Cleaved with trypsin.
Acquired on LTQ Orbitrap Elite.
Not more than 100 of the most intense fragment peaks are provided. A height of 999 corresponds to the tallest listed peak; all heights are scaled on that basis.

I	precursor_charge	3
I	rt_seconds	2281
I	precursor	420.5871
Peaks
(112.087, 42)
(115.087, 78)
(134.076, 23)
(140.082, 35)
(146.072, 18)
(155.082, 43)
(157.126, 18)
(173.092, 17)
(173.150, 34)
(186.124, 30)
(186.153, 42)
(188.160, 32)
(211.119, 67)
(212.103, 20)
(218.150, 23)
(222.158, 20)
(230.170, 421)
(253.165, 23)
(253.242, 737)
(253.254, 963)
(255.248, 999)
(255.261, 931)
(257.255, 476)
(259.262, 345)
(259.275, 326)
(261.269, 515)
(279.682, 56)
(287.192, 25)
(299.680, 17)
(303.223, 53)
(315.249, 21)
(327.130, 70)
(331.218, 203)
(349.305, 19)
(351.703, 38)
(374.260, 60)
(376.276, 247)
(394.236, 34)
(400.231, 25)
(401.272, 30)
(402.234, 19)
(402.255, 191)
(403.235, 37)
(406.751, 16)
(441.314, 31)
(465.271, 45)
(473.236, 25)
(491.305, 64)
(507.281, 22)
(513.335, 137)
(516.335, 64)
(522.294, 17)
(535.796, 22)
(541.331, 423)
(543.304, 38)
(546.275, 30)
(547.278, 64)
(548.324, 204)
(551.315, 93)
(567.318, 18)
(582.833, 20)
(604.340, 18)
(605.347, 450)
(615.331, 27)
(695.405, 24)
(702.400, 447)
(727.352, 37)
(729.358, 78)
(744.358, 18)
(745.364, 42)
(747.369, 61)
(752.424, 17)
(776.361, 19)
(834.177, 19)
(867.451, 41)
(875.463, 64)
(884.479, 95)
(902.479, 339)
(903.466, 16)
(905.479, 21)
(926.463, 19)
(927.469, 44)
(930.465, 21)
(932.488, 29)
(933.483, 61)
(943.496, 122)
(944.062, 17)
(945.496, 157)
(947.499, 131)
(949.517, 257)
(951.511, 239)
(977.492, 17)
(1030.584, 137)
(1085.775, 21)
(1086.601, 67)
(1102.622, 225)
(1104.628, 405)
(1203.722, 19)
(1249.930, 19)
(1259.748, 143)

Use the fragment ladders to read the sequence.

The uncharged mass of the precursor at m/z 420.5871 (3+) is 1258.739 Da.

Series: y; read from: C-terminus; start: water plus a proton (19.018):
y1 376.276: +357.258 = K(+229.16)
y2 491.305: +115.029 = D
y3 548.324: +57.019 = G
y4 605.347: +57.023 = G
y5 702.400: +97.053 = P
MH+ - last y ion: 557.35 = unidentified residues

b ladder, starting at 1.007 for a proton, read from the N-terminus:
b1 331.218: +330.211 = T with the terminal +229.16
b2 402.255: +71.037 = A
b? 884.479: +482.224 = unidentified residues
Between the last b ion and the whole peptide (MH+ - H2O): 357.26 = K(+229.16)

Given the precursor mass, the b ion at 402.255 and the y ion at 702.400 break bonds that are 156.10 apart: R

The matched peptide is [TMT6plex]-TARPGGDK[TMT6plex], calculated mass 1258.740 Da.

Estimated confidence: secure, 99%
Peak labels:
m/z 112.087: immonium R-NH3
m/z 212.103: internal PGG
m/z 230.170: whole tag
m/z 279.682: b3++
m/z 303.223: a1
m/z 327.130: internal PGGD
m/z 331.218: b1
m/z 351.703: y5++
m/z 374.260: a2
m/z 376.276: y1
m/z 402.255: b2
m/z 465.271: y7++
m/z 491.305: y2
m/z 541.331: b3-NH3
m/z 548.324: y3
m/z 605.347: y4
m/z 695.405: b5-NH3
m/z 702.400: y5
m/z 752.424: b6-NH3
m/z 867.451: b7-NH3
m/z 884.479: b7
m/z 1259.748: precursor